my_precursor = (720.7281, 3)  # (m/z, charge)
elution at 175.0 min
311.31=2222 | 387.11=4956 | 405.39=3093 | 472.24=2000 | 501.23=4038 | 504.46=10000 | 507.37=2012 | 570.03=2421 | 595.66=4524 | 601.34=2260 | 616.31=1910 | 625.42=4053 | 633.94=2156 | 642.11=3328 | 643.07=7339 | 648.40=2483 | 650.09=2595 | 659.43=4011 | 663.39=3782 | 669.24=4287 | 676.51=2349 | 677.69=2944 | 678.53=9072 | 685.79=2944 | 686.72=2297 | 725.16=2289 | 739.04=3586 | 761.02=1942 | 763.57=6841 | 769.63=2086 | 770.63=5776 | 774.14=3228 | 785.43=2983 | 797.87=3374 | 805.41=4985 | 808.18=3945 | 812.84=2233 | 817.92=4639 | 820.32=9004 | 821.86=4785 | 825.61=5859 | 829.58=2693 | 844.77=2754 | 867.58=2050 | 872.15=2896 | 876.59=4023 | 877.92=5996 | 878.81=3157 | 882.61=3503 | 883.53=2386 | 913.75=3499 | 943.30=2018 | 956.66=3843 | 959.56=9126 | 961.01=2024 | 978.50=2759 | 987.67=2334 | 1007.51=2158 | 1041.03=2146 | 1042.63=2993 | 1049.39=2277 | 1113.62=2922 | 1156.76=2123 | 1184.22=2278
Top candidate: LESTVLSILEAQASTLVEEK - 90%
Chemical formula: C94H162N22O35
Theoretical neutral mass: 2159.1573 Da
Precursor error: +2.4 ppm
Share of listed intensity explained: 32%
Source protein: Protein piccolo (PCLO, F1N415)
Location: 1414-1433
Residues the ladder does not order: L1-E2, S3-I8, E10-A11, S14-L16
Peaks accounted for: 405.39 y3; 504.46 y4; 805.41 y7; 876.59 y8; 659.43 y12^2+; 959.56 y18^2+; 956.66 b9; 1156.76 b11; 643.07 b12^2+; 678.53 b13^2+; 943.30 b18^2+; 1007.51 b19^2+; 987.67 y9-NH3; 570.03 b11-H2O^2+; 633.94 b12-H2O^2+; 763.57 b15-H2O^2+

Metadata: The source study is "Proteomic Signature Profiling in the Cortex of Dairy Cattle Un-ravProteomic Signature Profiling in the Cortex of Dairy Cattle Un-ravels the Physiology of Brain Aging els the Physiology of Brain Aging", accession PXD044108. Source organism: Bos taurus. Sample conditions: material: brain cortex; health: healthy; treatment: aged (16-24 years). enzyme=trypsin. Mass spectrometer: LTQ Orbitrap. Fragmentation method: CID. Expect fragment mass errors of up to 0.5 m/z.